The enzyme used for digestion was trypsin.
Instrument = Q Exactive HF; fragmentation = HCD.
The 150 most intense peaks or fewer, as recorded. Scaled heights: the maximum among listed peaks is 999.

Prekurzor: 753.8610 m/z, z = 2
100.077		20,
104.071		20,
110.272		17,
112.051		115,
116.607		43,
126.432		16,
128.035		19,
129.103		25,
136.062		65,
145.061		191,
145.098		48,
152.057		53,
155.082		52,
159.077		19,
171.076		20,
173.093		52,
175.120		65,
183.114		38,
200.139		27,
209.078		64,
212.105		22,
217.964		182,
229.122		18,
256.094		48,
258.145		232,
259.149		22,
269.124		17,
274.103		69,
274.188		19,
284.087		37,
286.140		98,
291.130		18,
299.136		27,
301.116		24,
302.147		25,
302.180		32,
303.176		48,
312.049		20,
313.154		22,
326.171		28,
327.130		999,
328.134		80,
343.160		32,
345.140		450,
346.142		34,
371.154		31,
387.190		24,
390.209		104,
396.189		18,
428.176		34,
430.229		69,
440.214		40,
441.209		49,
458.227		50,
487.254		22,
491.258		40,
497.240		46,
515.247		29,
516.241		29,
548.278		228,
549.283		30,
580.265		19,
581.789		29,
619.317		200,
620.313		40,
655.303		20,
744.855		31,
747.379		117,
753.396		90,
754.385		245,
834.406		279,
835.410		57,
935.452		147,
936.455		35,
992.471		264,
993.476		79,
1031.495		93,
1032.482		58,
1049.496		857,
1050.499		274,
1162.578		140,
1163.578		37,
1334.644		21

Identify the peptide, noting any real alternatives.
ATD[+57.0215]LGGTSQAGTSQR (0.90)

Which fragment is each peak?
327.13 is b3-H2O | 1049.50 is y11 | 345.14 is b3 | 834.41 is y8 | 1050.50 is y11 M+1 | 992.47 is y10 | 258.15 is D[+57.0215]L-CO internal | 548.28 is y5 | 619.32 is y6 | 935.45 is y9 | 1162.58 is y12 | 747.38 is y7 | 390.21 is y3 | 286.14 is D[+57.0215]L internal | 1031.50 is y11-H2O | 328.13 is b3-H2O M+1 | 993.48 is y10 M+1 | 274.10 is TD[+57.0215] internal | 430.23 is a4 | 175.12 is y1 | 1032.48 is y11-NH3 | 835.41 is y8 M+1 | 155.08 is b2-H2O | 173.09 is b2 | 458.23 is b4 | 256.09 is TD[+57.0215]-H2O internal | 145.10 is a2 | 303.18 is y2 | 497.24 is b5-H2O | 440.21 is b4-H2O | 491.26 is y4 | 1163.58 is y12 M+1 | 936.46 is y9 M+1 | 346.14 is b3 M+1 | 343.16 is D[+57.0215]LG internal | 744.86 is prec-H2O++ | 549.28 is y5 M+1 | 516.24 is y11-H2O++ | 515.25 is b5 | 581.79 is y12++ | 387.19 is TD[+57.0215]L internal | 259.15 is D[+57.0215]L-CO internal M+1 | 487.25 is a5 | 1334.64 is y13 | 655.30 is b7-H2O | 159.08 is GT internal

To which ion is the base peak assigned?
At m/z 327.130: b3-H2O, corresponding to the first 3 residues (ATD), charge 1+ after loss of water.

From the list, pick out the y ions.
y1, y2, y3, y4, y5, y6, y7, y8, y9, y10, y11, y12 and y13.

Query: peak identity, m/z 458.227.
m/z 458.227 corresponds to b4, i.e. the first 4 residues (ATDL), charge 1+.